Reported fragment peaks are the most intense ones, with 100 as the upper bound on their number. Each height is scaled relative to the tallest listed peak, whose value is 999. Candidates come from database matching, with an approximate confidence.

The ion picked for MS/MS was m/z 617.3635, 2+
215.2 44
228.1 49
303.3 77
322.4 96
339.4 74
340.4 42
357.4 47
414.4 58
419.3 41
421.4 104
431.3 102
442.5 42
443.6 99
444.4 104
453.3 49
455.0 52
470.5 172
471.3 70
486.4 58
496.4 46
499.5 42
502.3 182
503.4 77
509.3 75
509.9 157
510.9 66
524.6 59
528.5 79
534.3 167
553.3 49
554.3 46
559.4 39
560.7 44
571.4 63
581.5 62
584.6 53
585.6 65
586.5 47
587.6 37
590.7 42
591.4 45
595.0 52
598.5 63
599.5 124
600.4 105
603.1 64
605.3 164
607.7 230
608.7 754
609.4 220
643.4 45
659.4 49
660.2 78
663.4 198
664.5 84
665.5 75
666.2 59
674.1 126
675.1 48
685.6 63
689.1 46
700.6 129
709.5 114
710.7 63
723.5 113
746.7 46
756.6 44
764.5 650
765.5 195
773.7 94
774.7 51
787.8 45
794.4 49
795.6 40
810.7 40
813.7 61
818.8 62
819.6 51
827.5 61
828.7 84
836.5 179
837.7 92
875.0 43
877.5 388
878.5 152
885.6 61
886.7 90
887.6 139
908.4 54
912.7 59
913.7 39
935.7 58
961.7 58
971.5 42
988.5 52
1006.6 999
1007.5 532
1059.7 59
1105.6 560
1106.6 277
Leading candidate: KVEITELVFR, firm
Precursor mass error: -0.3 ppm
Bonds covered: 9 of 9
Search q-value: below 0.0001
Neutral mass: 1232.712 Da
Fragment matches: 228.1 b2, 322.4 y2, 357.4 b3, 421.4 y3, 453.3 b4-NH3, 470.5 b4, 471.3 b4 13C, 534.3 y4, 571.4 b5, 608.7 p-H2O++, 663.4 y5, 664.5 y5 13C, 764.5 y6, 765.5 y6 13C, 877.5 y7, 878.5 y7 13C, 912.7 b8, 913.7 b8 13C, 988.5 y8-H2O, 1006.6 y8, 1007.5 y8 13C, 1059.7 b9, 1105.6 y9, 1106.6 y9 13C

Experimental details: Species listed for the study: Bathymodiolus thermophilus and Bathymodiolus azoricus. Conditions of this sample: material: gill tissue. Digestion was done with trypsin. Low-resolution MS/MS; allow 0.5 m/z on fragment masses.